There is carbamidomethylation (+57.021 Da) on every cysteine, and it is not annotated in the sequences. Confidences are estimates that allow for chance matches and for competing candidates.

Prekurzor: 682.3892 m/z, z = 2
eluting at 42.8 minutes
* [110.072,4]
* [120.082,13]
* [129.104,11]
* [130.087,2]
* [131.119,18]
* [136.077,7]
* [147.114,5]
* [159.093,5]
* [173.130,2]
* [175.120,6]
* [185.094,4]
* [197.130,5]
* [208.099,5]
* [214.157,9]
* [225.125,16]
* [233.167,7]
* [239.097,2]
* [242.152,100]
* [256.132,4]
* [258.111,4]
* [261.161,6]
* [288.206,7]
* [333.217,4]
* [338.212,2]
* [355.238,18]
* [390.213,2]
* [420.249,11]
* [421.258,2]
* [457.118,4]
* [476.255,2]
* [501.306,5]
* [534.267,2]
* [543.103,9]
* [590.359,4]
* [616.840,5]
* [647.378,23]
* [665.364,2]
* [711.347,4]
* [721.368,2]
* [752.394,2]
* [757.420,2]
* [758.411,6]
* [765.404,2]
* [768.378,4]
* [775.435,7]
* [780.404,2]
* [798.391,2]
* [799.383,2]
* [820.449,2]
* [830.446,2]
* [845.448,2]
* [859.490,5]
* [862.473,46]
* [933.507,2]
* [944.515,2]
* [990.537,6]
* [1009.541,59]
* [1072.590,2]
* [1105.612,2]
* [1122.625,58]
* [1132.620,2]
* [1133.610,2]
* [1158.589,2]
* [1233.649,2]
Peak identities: 120.082 [immonium F], 129.104 [y1-H2O], 130.087 [y1-NH3], 147.114 [y1], 214.157 [a2], 225.125 [b2-NH3], 233.167 [internal-IF-CO], 242.152 [b2], 261.161 [internal-IF], 333.217 [y3], 338.212 [b3-NH3], 355.238 [b3], 420.249 [y4], 476.255 [internal-QIFS], 590.359 [y6], 616.840 [y12-H2O^2+], 647.378 [y7], 757.420 [y8-H2O], 758.411 [y8-NH3], 775.435 [y8], 845.448 [y9-NH3], 862.473 [y9], 1009.541 [y10], 1122.625 [y11], 1233.649 [y12-NH3]
Best match: LQIFSQGGISSVK
Certainty: 0.99
Also possible: none found
Molecular formula: C61H102N16O19; Theoretical neutral mass: 1362.7507 Da; Intensity explained: 74%; Order taken from the database: L1-Q2, G8-I9, S11-V12

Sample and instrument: Source species: Homo sapiens. Ion dissociation was performed by HCD.